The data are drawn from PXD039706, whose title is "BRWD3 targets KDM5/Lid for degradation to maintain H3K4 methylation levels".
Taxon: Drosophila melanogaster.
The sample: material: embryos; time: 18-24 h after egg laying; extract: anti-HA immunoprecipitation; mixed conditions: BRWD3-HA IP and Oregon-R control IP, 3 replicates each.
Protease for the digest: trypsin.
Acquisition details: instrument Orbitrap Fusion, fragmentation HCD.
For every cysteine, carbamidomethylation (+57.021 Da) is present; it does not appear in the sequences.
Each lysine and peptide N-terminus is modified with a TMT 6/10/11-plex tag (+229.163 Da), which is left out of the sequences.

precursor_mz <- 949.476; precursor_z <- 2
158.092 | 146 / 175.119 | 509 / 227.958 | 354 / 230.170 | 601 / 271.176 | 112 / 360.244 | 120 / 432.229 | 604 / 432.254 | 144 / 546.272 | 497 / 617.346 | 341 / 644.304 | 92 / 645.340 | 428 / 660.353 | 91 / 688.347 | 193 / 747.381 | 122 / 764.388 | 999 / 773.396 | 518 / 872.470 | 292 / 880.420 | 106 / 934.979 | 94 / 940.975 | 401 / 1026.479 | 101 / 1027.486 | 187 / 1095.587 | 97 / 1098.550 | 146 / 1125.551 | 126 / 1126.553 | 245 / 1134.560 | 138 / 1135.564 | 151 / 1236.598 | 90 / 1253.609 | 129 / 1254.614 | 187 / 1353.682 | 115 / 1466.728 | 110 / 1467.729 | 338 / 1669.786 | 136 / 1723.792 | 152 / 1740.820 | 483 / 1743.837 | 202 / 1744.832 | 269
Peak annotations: 764.39 [y8+], 432.23 [b2+], 230.17 [whole tag], 773.40 [b5+], 175.12 [y1+], 546.27 [b3+], 645.34 [b4+], 617.35 [a4+], 872.47 [b6+], 1254.61 [y12+ M+1], 1135.56 [b8+ M+1], 158.09 [y1-NH3+], 432.25 [y4+], 1134.56 [b8+], 1253.61 [y12+], 1125.55 [y11+], 271.18 [y2-NH3+], 1466.73 [y14+], 1026.48 [y10+]
Candidates:
- SDNVQVFDGSSTSGLR | 0.99
PTMs: only the fixed ones; Molecular formula: C76[13C]4H129N22[15N]O30; Backbone bonds with an ion: 8 of 15